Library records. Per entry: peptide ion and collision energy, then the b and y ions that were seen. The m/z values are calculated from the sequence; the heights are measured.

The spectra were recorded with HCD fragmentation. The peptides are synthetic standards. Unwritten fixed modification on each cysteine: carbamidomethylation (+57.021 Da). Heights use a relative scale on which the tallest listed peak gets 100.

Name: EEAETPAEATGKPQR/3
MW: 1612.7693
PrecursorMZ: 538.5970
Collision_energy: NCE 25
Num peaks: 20
175.119 1 y1
259.092 7 b2
330.130 1 b3
343.701 1 y6^2
379.219 2 y7^2
400.230 4 y3
443.741 2 y8^2
459.172 1 b4
479.259 3 y9^2
527.786 100 y10^2
578.309 63 y11^2
585.347 2 y5
642.831 22 y12^2
678.349 39 y13^2
686.394 2 y6
742.871 1 y14^2
757.432 2 y7
886.474 2 y8
957.511 1 y9
1054.564 1 y10

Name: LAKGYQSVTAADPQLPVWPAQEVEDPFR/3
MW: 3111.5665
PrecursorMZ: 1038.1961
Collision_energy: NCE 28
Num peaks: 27
175.119 4 y1
419.240 70 y3
533.308 4 b5
534.267 7 y4
545.798 2 b11^2
594.288 13 y10^2
603.312 6 b12^2
661.367 6 b6
663.310 9 y5
687.328 20 y11^2
715.867 5 b14^2
748.399 3 b7
762.378 8 y6
772.409 5 b15^2
785.388 11 y13^2
841.930 3 y14^2
847.467 11 b8
891.421 8 y7
948.515 3 b9
1187.569 100 y10
1205.616 38 b12
1373.648 24 y11
1430.727 6 b14
1472.717 5 y12
1543.812 13 b15
1569.770 56 y13
1682.854 2 y14

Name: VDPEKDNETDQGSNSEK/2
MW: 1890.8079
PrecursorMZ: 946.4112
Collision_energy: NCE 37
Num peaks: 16
147.113 43 y1
215.103 21 b2
276.155 20 y2
363.187 42 y3
477.230 28 y4
564.262 24 y5
621.284 100 y6
726.316 53 y13^2
749.342 67 y7
839.364 76 y15^2
864.369 50 y8
965.417 71 y9
1094.460 29 y10
1208.503 43 y11
1323.530 62 y12
1451.625 25 y13

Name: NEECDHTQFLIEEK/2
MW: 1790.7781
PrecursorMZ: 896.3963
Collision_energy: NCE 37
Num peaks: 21
147.113 100 y1
244.093 71 b2
276.155 85 y2
373.135 37 b3
405.198 46 y3
507.683 21 b8^2
518.282 54 y4
572.803 7 y9^2
581.217 12 b9^2
631.366 21 y5
648.193 11 b5
778.435 22 y6
785.252 44 b6
886.300 48 b7
906.493 12 y7
1007.541 19 y8
1014.358 79 b8
1161.427 90 b9
1259.627 7 y10
1274.511 47 b10
1387.595 9 b11

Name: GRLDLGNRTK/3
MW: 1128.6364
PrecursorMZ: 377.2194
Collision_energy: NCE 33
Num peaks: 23
147.113 5 y1
202.634 1 y3^2
214.130 15 b2
221.624 3 b4^2
248.160 2 y2
259.656 1 y4^2
278.166 1 b5^2
288.167 5 y5^2
327.214 9 b3
344.709 6 y6^2
402.222 1 y7^2
404.262 4 y3
441.749 5 b8^2
442.241 100 b4
458.764 1 y8^2
492.273 2 b9^2
518.305 13 y4
555.325 4 b5
575.326 41 y5
612.346 3 b6
688.410 2 y6
726.389 1 b7
803.437 1 y7

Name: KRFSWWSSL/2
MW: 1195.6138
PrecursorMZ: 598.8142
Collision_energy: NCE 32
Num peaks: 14
132.102 43 y1
219.134 100 y2
285.203 12 b2
306.166 18 y3
353.195 5 b5^2
446.235 21 b6^2
489.751 22 b7^2
492.245 4 y4
533.267 20 b8^2
705.383 69 b5
891.462 93 b6
978.494 44 b7
1065.526 11 b8
1068.526 6 y8